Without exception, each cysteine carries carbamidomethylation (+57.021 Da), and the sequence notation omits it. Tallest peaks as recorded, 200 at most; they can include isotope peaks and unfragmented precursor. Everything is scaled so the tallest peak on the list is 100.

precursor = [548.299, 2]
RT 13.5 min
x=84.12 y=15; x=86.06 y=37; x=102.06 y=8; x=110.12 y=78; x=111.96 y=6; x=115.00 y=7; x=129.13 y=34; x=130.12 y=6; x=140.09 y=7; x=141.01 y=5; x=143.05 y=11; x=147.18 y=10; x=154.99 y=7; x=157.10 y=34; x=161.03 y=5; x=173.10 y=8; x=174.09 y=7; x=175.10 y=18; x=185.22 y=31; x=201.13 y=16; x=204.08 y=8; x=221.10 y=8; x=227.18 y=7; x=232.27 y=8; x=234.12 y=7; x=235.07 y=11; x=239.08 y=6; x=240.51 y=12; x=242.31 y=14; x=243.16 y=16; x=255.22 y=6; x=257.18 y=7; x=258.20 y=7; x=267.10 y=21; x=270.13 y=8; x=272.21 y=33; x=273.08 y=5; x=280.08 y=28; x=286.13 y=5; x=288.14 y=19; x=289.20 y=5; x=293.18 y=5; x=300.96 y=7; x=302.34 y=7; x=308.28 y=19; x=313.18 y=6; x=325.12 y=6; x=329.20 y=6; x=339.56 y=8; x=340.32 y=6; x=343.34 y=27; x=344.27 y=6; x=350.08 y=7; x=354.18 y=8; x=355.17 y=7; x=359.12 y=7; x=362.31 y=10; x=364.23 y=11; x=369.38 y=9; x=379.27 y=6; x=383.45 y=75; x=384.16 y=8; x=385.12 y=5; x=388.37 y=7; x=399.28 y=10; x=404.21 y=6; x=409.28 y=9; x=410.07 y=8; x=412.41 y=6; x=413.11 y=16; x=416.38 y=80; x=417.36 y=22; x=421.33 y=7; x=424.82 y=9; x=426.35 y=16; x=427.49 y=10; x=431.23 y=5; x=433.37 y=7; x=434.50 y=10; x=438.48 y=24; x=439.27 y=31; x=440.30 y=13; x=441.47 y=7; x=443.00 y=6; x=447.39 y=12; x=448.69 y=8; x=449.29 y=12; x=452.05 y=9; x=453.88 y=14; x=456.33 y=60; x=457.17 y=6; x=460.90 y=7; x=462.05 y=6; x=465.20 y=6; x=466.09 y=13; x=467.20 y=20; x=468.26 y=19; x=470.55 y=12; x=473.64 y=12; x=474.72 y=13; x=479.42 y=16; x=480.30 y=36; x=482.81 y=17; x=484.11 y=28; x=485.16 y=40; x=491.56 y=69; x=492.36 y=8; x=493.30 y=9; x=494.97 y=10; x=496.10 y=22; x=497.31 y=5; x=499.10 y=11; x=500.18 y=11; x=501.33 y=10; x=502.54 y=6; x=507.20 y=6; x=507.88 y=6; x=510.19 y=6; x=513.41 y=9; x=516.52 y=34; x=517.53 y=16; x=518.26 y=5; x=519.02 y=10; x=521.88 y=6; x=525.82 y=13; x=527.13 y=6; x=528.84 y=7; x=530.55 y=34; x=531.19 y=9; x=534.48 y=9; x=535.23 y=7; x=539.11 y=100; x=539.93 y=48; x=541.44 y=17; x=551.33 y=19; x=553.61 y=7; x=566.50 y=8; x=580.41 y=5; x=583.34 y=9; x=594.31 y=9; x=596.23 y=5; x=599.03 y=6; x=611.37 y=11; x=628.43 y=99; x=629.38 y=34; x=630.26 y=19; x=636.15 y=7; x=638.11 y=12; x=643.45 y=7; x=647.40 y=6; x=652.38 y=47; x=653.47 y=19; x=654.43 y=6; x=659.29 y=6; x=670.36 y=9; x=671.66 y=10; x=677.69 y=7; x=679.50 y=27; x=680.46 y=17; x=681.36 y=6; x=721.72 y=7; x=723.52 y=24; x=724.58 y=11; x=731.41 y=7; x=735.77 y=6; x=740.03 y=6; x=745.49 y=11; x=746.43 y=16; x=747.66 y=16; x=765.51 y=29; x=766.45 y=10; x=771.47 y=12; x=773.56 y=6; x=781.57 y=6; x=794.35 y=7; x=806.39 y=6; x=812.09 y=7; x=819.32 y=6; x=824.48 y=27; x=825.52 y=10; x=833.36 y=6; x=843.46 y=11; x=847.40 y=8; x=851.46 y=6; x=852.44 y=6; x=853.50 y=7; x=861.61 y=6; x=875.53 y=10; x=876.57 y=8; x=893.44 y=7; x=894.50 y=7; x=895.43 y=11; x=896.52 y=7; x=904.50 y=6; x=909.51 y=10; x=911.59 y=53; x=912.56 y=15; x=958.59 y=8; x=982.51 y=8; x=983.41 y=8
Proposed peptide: LASTATAHAPR [99%]
Modified residues: none; Molecular formula: C46H78N16O15; Monoisotopic mass: 1094.5833 Da; Intensity explained: 22%; Bond coverage: 8 of 10; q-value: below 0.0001; Protein match: Uncharacterized protein (TGME49_248130, S8EVD1); Precursor neutral mass: 1094.583 Da
Assignments: Imm-H at 110.12 | a2 or y1-H2O at 157.10 | y1 at 175.10 | b2 at 185.22 | y2 or b3 at 272.21 | y3 at 343.34 | y9++ at 456.33 | y4 at 480.30 | prec-H2O++ at 539.11 | y5 at 551.33 | y6 at 652.38 | y6 isotope at 653.47 | y7 at 723.52 | y7 isotope at 724.58 | y8 or b9 at 824.48 | y9-NH3 at 894.50 | y9 at 911.59 | y9 isotope at 912.56 | y10 at 982.51

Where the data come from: The sample was taken from Toxoplasma gondii. Protein digestion was performed with trypsin. The measurements were made on Orbitrap Eclipse. Low-resolution MS/MS; allow 0.5 m/z on fragment masses.